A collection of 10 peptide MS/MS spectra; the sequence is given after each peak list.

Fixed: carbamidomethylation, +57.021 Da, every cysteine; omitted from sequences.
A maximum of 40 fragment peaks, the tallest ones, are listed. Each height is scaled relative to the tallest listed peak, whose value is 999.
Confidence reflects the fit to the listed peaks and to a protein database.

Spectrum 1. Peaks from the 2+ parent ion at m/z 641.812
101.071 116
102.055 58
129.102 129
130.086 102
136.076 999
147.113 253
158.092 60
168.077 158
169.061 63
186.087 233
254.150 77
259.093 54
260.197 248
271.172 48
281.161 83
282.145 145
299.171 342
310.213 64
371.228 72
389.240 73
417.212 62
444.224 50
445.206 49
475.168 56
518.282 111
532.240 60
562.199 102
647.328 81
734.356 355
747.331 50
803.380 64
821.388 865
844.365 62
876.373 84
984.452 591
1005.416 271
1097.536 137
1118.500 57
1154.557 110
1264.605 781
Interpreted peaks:
y1 147.11
y2 260.20
y3 389.24
y4 518.28
y5 647.33
y6 734.36
y7 821.39
y8 984.45
y9 1097.54
y10 1154.56
b2 186.09
b3 299.17
y1-H2O 129.10
y1-NH3 130.09
y3-H2O 371.23
y7-H2O 803.38
b2-H2O 168.08
b2-NH3 169.06
b3-H2O 281.16
b3-NH3 282.15
b4-H2O 444.22
b4-NH3 445.21
b5-NH3 532.24
b7-H2O 747.33
b8-H2O 876.37
b9-H2O 1005.42
b10-H2O 1118.50
a1 101.07
a2 158.09
internal EE 259.09
internal SEEE 475.17
imm E 102.06
imm Y 136.08
Top candidate: QGLYSSEEEIK, 99%
Chemical formula: C55H87N13O22

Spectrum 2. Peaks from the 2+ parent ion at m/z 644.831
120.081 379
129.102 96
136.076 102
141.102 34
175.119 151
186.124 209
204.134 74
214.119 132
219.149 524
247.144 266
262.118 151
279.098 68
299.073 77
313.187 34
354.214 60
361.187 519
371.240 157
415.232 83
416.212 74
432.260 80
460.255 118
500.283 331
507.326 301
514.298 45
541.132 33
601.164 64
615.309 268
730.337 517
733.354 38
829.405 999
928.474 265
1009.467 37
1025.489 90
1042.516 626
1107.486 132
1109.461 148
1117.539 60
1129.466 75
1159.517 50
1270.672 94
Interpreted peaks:
y1 175.12
y3 371.24
y4 500.28
y5 615.31
y6 730.34
y7 829.41
y8 928.47
y9 1042.52
b2 247.14
b3 361.19
b4 460.26
y3-NH3 354.21
y9-NH3 1025.49
a2 219.15
a4 432.26
internal NV-CO 186.12
internal NV 214.12
internal FN 262.12
internal NVV 313.19
imm F 120.08
Top candidate: VFNVVDDEPVR, 99%
Chemical formula: C57H89N15O19

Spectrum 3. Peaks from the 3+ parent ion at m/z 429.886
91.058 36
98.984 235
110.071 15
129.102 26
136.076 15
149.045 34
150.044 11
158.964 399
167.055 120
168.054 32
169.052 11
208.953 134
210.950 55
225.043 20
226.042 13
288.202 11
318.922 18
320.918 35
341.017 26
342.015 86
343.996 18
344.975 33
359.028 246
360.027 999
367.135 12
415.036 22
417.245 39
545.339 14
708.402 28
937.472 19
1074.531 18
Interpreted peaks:
y2 288.20
y3 417.25
y4 545.34
y5 708.40
y8 937.47
y9 1074.53
imm H 110.07
imm Y 136.08
Top candidate: VNHGGDYKEIR, 90%
Chemical formula: C55H86N18O18

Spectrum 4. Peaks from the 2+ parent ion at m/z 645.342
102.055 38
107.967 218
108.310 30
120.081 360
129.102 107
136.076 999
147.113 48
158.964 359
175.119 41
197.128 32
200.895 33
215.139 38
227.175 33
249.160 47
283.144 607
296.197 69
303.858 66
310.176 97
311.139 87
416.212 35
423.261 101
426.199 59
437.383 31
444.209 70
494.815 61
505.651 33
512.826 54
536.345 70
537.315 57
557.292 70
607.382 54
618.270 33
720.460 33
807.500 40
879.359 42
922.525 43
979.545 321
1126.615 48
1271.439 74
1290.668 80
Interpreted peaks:
y1 147.11
y2 310.18
y3 423.26
y4 536.35
y5 607.38
y6 720.46
y7 807.50
y8 922.53
y9 979.55
y10 1126.62
b2 311.14
y1-H2O 129.10
a2 283.14
internal IL 227.18
imm F 120.08
imm Y 136.08
Top candidate: YFGDSIAILYK, 99%
Chemical formula: C63H92N12O17

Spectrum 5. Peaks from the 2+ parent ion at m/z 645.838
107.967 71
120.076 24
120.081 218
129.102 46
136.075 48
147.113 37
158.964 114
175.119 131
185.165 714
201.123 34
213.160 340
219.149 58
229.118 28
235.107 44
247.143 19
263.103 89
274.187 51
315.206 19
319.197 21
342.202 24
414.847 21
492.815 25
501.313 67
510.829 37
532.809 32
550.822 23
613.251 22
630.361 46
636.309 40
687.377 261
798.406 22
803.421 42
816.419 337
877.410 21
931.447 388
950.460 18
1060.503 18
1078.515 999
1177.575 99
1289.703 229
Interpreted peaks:
y1 175.12
y2 274.19
y4 501.31
y5 630.36
y6 687.38
y7 816.42
y8 931.45
y9 1078.52
y10 1177.58
b2 213.16
y7-H2O 798.41
y9-H2O 1060.50
a2 185.17
internal VF-CO 219.15
internal FD-CO 235.11
internal VF 247.14
internal FD 263.10
imm F 120.08
Top candidate: IVFDEGENIVR, 99%
Chemical formula: C57H91N15O19

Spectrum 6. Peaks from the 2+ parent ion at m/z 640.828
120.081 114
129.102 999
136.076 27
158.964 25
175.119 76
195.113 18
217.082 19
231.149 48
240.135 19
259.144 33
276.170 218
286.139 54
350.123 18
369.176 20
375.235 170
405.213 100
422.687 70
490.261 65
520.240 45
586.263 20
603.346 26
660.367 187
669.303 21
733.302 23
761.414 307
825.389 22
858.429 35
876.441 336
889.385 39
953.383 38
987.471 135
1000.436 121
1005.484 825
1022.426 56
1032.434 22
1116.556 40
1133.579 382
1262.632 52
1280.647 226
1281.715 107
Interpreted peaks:
y1 175.12
y3 375.24
y4 490.26
y5 603.35
y6 660.37
y7 761.41
y8 876.44
y9 1005.48
y10 1133.58
b2 276.17
b3 405.21
b4 520.24
y8-H2O 858.43
y9-H2O 987.47
y10-NH3 1116.56
b2-NH3 259.14
b8-NH3 889.39
precursor 1280.65
internal DT 217.08
internal GID 286.14
imm F 120.08
Top candidate: FKEDTGIDLSR, 99%
Chemical formula: C55H89N15O20

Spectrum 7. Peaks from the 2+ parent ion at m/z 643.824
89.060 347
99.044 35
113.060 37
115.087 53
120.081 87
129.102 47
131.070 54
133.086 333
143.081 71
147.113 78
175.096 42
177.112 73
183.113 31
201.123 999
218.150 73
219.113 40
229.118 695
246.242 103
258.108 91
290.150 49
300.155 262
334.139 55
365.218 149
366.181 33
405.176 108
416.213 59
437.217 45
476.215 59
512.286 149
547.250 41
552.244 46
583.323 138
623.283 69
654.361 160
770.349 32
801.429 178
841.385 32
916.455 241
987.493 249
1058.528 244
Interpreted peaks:
y1 147.11
y2 218.15
y3 365.22
y4 512.29
y5 583.32
y6 654.36
y7 801.43
y8 916.46
y9 987.49
y10 1058.53
b2 229.12
b3 300.16
y1-H2O 129.10
a2 201.12
internal AA-CO 115.09
internal AA 143.08
internal FA 219.11
internal AAD 258.11
internal FAA 290.15
internal ADF 334.14
internal AFF 366.18
internal AADF 405.18
internal FAAF 437.22
imm F 120.08
Top candidate: DLAADFAAFFAK, 99%
Chemical formula: C62H87N13O17

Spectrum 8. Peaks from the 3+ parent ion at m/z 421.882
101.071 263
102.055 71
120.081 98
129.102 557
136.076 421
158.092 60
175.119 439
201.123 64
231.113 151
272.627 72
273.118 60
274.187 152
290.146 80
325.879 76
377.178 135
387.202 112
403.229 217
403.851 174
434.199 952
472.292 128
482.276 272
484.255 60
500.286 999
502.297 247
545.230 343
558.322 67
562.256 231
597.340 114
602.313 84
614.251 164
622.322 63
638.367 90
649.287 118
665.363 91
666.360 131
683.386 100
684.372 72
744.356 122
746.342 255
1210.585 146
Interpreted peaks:
y1 175.12
y2 290.15
y3 377.18
y4 434.20
y5 562.26
y6 649.29
y7 746.34
y1-NH3 158.09
y2-NH3 273.12
y5-NH3 545.23
y5-H2O++ 272.63
b3-H2O 387.20
b4-H2O 500.29
b5-H2O 597.34
b6-H2O 684.37
a1 102.06
imm Q 101.07
imm F 120.08
Top candidate: EFKLPSQGSDR, 99%
Chemical formula: C54H86N16O19

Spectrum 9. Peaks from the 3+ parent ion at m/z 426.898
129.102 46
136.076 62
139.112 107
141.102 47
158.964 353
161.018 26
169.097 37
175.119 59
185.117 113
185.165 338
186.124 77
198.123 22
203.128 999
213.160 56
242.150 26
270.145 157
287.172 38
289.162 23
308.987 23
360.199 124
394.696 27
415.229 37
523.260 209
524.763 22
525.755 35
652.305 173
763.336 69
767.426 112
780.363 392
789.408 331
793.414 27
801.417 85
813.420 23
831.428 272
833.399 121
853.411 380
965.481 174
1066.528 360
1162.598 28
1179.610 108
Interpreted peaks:
y1 175.12
y9 1066.53
y10 1179.61
b2 213.16
y9-H2O++ 524.76
y10-NH3 1162.60
a2 185.17
imm Y 136.08
Top candidate: VLEAYTRDVGR, 90%
Chemical formula: C55H91N17O18

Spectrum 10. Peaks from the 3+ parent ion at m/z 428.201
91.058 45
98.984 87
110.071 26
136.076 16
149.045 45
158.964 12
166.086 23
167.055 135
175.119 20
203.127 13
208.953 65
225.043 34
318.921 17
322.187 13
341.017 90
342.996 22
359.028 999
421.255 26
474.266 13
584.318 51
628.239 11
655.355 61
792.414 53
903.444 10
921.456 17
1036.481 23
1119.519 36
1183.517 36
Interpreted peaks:
y1 175.12
y2 322.19
y3 421.26
y4 584.32
y5 655.36
y6 792.41
y7 921.46
y8 1036.48
y9 1183.52
b5 628.24
y7-H2O 903.44
y9-CH4SO 1119.52
imm H 110.07
imm Y 136.08
Top candidate: VM[Oxidation]DEHAYVFR, 99%
Chemical formula: C57H83N15O17S

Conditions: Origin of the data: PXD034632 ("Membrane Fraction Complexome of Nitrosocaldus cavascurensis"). Organism(s): Candidatus Nitrosocaldus cavascurensis. The sample was digested using trypsin. Measured on Q Exactive HF. Fragments with a clear isotope pattern were recalculated as singly charged ions.